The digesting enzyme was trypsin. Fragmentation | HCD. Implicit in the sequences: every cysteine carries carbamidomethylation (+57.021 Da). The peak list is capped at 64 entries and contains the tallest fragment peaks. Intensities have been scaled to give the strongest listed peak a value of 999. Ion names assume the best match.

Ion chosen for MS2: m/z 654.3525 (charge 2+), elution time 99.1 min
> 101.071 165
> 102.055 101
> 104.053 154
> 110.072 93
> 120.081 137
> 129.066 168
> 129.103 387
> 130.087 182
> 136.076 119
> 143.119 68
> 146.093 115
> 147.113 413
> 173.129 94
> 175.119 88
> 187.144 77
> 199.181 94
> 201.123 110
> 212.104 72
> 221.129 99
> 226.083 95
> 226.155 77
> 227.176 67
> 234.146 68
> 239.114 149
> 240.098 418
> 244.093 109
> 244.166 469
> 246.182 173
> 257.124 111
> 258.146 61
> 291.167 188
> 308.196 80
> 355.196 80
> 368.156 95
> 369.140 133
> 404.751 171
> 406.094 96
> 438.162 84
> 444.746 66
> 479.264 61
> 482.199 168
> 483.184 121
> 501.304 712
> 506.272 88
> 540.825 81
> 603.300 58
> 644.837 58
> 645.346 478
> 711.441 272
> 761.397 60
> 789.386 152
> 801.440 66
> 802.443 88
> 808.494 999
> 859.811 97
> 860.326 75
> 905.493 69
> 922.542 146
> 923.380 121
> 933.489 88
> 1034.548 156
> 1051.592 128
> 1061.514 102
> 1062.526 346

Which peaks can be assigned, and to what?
[(147.113, "y1 +K"), (234.146, "y2 +S"), (291.167, "y3 +G"), (501.304, "y5 +PL"), (711.441, "y7 +PL"), (808.494, "y8 +P"), (404.751, "y8++"), (922.542, "y9 +N"), (257.124, "b2 +QQ"), (129.103, "y1-H2O"), (130.087, "y1-NH3"), (1034.548, "y10-NH3"), (239.114, "b2-H2O"), (240.098, "b2-NH3"), (368.156, "b3-H2O"), (369.140, "b3-NH3"), (482.199, "b4-H2O"), (483.184, "b4-NH3"), (789.386, "b7-H2O"), (101.071, "a1"), (645.346, "parent-H2O++"), (212.104, "internal-NP"), (226.083, "internal-EN-H2O"), (244.093, "internal-EN"), (258.146, "internal-LGS"), (308.196, "internal-PPL"), (355.196, "internal-PLGS"), (102.055, "E immonium")]

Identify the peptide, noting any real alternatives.
QQENPPLPLGSK, 0.99

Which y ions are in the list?
y1, y2, y3, y5, y7, y8 and y9.

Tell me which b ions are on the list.
b2.

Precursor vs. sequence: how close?
Error +1.8 ppm vs. calculated m/z 654.3513.

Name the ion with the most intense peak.
m/z 808.494: y8, the last 8 residues (PPLPLGSK), charge 1+.